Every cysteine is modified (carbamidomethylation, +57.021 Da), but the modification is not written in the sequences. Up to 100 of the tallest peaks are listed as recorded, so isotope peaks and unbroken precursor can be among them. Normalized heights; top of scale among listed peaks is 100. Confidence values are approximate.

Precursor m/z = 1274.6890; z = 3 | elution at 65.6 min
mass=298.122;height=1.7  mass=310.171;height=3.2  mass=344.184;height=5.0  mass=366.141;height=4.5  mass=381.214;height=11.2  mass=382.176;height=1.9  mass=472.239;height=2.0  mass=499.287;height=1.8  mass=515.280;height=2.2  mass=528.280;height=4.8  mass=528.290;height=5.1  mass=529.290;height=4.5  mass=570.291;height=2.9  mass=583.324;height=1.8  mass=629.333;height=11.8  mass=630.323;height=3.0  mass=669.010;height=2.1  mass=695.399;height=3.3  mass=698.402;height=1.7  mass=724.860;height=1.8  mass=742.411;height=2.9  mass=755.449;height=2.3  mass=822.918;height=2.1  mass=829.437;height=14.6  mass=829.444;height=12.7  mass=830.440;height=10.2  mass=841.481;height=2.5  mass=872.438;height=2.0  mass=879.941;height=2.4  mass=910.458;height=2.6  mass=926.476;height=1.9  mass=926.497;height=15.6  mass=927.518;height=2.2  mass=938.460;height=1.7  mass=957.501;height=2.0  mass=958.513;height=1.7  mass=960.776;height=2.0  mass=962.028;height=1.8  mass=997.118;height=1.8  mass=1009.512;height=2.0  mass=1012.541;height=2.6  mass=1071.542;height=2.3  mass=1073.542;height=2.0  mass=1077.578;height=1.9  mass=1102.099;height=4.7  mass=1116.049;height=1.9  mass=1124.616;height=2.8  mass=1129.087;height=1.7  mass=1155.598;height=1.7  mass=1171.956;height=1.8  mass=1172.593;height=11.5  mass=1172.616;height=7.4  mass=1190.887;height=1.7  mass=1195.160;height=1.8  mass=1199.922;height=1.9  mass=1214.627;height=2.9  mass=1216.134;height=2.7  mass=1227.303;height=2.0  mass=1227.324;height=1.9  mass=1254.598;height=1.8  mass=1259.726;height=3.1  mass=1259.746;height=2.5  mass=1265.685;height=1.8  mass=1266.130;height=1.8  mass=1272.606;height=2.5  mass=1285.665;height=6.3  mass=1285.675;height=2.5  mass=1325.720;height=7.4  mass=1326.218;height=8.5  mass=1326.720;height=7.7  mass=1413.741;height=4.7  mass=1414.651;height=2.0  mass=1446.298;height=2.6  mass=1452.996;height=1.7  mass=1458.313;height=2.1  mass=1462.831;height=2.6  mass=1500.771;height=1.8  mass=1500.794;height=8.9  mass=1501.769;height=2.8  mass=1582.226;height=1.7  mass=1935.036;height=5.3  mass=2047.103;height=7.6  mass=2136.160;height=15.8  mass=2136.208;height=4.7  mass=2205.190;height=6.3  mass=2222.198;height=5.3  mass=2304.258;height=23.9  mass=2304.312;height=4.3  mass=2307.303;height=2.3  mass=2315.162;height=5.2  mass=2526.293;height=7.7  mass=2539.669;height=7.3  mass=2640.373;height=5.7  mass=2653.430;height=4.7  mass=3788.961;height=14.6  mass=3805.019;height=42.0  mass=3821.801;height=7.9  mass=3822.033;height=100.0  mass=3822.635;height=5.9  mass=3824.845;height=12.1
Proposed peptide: TIGNITLQQNVIVLNDQSIASVSQITNQSLTFAYK 99%
Modifications: none | Molecular formula: C168H277N45O56 | Monoisotopic mass: 3821.0211 Da | Precursor mass error: +6.3 ppm | Share of listed intensity explained: 46% | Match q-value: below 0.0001 | Neutral mass: 3821.045 Da
Fragment annotation:
y2	310.17
y3	381.21
y4	528.28
y5	629.33
y6	742.41
y7	829.44
y8	957.50
y9	1071.54
y10	1172.59
y11	1285.68
y12	1413.74
y13	1500.77
y21	2315.16
y22 2+	1214.63
y24	2640.37
b5	499.29
b8	841.48
b20	2136.16
b7-H2O	695.40
b18-NH3	1935.04
b19-H2O	2047.10
b21-H2O	2205.19
b22-H2O	2304.26
parent	3822.03
FAY internal	382.18
y7 13C	830.44
y8 13C	958.51
y13 13C	1501.77

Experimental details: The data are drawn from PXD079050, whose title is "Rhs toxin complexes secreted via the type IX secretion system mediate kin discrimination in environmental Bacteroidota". Organism of origin: Chryseobacterium nematophagum. Sample conditions: material: culture supernatant (secreted proteins); genotype: wild type; time: overnight culture; extract: TCA precipitation. Digestion protease: trypsin. Mass spectrometer: timsTOF HT.